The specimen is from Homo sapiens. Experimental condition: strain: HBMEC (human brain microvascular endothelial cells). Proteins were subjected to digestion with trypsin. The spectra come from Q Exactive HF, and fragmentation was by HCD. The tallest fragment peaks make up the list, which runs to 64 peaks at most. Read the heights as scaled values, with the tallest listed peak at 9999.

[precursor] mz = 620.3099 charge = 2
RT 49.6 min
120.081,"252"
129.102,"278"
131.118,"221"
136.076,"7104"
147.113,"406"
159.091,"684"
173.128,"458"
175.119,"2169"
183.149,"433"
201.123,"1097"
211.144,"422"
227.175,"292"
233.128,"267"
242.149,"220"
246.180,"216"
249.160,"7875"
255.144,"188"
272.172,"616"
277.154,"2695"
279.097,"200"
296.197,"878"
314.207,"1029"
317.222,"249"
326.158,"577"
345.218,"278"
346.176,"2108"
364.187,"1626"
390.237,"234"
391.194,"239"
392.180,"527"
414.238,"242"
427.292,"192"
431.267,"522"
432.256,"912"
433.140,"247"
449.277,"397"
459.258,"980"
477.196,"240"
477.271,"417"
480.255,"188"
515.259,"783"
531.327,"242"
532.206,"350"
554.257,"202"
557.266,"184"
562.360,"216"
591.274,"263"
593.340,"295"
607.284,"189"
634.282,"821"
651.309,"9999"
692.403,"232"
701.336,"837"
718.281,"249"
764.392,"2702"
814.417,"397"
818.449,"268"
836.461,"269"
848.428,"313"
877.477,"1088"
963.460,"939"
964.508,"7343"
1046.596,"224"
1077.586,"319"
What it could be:
* LYDMADVWVK (prob. 99%)
Chemical formula: C58H86N12O16S
Theoretical neutral mass: 1238.6005 Da
Precursor error: +3.8 ppm
Explained intensity: 36%
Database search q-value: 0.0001
From protein: Exocyst complex component 4 (EXOC4, Q96A65)
Location: 379-388
Protein's organism: Homo sapiens
Ion assignments:
120.081,"252" (?)
129.102,"278" (y1-H2O)
131.118,"221" (?)
136.076,"7104" (immonium Y)
147.113,"406" (y1)
159.091,"684" (immonium W)
173.128,"458" (?)
175.119,"2169" (?)
183.149,"433" (?)
201.123,"1097" (?)
211.144,"422" (?)
227.175,"292" (?)
233.128,"267" (?)
242.149,"220" (?)
246.180,"216" (y2)
249.160,"7875" (a2)
255.144,"188" (?)
272.172,"616" (?)
277.154,"2695" (b2)
279.097,"200" (?)
296.197,"878" (?)
314.207,"1029" (?)
317.222,"249" (?)
326.158,"577" (?)
345.218,"278" (?)
346.176,"2108" (?)
364.187,"1626" (a3)
390.237,"234" (?)
391.194,"239" (?)
392.180,"527" (b3)
414.238,"242" (?)
427.292,"192" (?)
431.267,"522" (?)
432.256,"912" (y3)
433.140,"247" (internal-DMAD)
449.277,"397" (?)
459.258,"980" (?)
477.196,"240" (?)
477.271,"417" (?)
480.255,"188" (?)
515.259,"783" (?)
531.327,"242" (y4)
532.206,"350" (?)
554.257,"202" (?)
557.266,"184" (?)
562.360,"216" (?)
591.274,"263" (?)
593.340,"295" (?)
607.284,"189" (?)
634.282,"821" (?)
651.309,"9999" (?)
692.403,"232" (?)
701.336,"837" (?)
718.281,"249" (?)
764.392,"2702" (?)
814.417,"397" (?)
818.449,"268" (?)
836.461,"269" (?)
848.428,"313" (y7)
877.477,"1088" (?)
963.460,"939" (y8)
964.508,"7343" (?)
1046.596,"224" (?)
1077.586,"319" (?)